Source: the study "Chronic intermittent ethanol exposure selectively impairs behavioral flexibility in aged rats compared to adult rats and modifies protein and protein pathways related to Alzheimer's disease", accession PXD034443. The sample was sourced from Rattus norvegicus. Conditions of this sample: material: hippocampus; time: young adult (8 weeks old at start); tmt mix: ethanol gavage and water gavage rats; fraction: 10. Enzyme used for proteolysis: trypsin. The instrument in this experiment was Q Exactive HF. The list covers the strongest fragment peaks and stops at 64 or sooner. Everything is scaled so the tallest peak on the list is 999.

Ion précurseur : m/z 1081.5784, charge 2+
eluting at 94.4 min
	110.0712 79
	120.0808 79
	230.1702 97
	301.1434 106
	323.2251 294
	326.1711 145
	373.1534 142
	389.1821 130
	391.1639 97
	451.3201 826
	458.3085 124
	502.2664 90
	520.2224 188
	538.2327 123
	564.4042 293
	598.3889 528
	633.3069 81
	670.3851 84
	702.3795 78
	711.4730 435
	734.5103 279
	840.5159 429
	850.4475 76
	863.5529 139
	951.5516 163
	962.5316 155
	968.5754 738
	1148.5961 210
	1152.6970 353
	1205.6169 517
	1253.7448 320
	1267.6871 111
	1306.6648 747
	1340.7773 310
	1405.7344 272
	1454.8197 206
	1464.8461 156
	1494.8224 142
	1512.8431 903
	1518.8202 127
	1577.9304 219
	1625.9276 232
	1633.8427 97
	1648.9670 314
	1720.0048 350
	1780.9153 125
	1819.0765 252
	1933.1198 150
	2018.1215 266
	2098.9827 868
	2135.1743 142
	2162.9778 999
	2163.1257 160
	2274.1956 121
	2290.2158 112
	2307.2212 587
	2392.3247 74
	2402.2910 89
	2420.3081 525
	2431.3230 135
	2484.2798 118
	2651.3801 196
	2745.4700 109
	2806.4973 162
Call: MSATFIGNSTAIQELFK(tmtpro) - 99%
Chemical formula: C91[13C]7H157N21[15N]2O29S | Calculated monoisotopic mass: 2161.1414 Da | Matched intensity: 31% | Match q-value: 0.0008
Assignments:
- Imm-F, 120.0808
- b4-H2O, 373.1534
- b4, 391.1639
- y1, 451.3201
- b5-H2O, 520.2224
- b5, 538.2327
- y2, 598.3889
- b6-H2O, 633.3069
- y3, 711.4730
- y4, 840.5159
- y5-NH3, 951.5516
- y5, 968.5754
- y7, 1152.6970
- y8, 1253.7448
- y9, 1340.7773
- y10, 1454.8197
- y11-NH3, 1494.8224